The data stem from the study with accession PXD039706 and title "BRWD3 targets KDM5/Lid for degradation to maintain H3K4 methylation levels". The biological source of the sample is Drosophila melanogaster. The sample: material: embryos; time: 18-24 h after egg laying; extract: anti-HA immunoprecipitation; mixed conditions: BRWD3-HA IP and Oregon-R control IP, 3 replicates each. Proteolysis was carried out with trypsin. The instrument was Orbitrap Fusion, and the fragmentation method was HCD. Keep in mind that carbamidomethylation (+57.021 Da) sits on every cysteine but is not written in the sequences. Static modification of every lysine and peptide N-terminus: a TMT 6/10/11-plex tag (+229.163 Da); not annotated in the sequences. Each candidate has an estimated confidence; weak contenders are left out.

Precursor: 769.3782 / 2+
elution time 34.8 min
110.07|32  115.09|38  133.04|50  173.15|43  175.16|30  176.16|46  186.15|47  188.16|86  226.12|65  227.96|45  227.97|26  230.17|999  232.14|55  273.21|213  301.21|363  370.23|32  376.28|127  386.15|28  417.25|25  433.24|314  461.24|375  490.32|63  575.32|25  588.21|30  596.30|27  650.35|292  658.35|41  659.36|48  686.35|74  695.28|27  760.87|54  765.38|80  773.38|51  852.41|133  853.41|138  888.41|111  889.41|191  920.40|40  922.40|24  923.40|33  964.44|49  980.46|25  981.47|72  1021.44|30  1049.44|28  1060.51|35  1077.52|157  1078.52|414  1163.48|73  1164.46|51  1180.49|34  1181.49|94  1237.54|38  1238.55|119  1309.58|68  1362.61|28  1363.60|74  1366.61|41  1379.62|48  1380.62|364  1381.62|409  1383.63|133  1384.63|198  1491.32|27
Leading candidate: ACPQSDCNK (confidence 99%)
Mods: only the fixed ones; Chemical formula: C56[13C]8H106N16[15N]2O21S2; Calculated mass: 1536.7430 Da; Error: -0.8 ppm; Intensity explained: 52%; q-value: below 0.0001; From protein: Replication protein A 70 kDa DNA-binding subunit (RPA1, Q24492); Residues: 463-471; Species: Drosophila melanogaster; Measured neutral mass: 1536.742 Da; Order not shown by the fragments: none
Peak identities:
  133.04 immonium C(cam)
  230.17 cleaved tag
  273.21 a1
  301.21 b1
  376.28 y1
  386.15 internal-CPQ
  433.24 a2
  461.24 b2
  490.32 y2
  588.21 internal-PQSDC
  650.35 y3
  658.35 a4
  686.35 b4
  765.38 y4
  773.38 b5
  852.41 y5
  853.41 y5 13C
  888.41 b6
  980.46 y6
  1077.52 y7
  1237.54 y8